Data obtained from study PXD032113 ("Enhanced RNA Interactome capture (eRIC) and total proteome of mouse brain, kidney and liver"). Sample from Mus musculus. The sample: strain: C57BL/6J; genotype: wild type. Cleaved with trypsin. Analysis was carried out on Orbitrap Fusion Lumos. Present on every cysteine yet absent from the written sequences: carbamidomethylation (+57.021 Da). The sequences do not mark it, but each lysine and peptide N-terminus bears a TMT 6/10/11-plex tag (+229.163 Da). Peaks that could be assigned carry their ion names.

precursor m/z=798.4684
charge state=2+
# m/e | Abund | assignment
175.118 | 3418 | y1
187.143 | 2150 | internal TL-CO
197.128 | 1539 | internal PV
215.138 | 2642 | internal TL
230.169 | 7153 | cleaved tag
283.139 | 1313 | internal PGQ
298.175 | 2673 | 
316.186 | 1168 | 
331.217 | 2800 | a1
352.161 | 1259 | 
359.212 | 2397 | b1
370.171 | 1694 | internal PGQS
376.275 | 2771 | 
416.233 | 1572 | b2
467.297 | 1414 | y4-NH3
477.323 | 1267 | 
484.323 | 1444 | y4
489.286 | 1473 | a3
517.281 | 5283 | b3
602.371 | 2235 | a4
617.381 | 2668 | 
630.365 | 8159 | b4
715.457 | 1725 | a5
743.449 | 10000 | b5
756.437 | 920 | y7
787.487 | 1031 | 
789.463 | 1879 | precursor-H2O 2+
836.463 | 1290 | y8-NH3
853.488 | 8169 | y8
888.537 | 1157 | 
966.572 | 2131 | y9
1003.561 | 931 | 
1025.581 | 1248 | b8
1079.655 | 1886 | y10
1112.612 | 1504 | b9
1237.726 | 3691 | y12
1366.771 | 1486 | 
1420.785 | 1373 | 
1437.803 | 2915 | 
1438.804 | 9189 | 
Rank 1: EGTLLPGQSPVLR
Match confidence: near certain
Also possible: none close
PTMs: only the fixed ones; Elemental formula: C68[13C]4H123N18[15N]O21; Theoretical neutral mass: 1594.9245 Da; Error: -1.4 ppm; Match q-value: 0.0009; From protein: Polypyrimidine tract-binding protein 3 (Ptbp3, Q8BHD7); Position in protein: 142-154; Organism: Mus musculus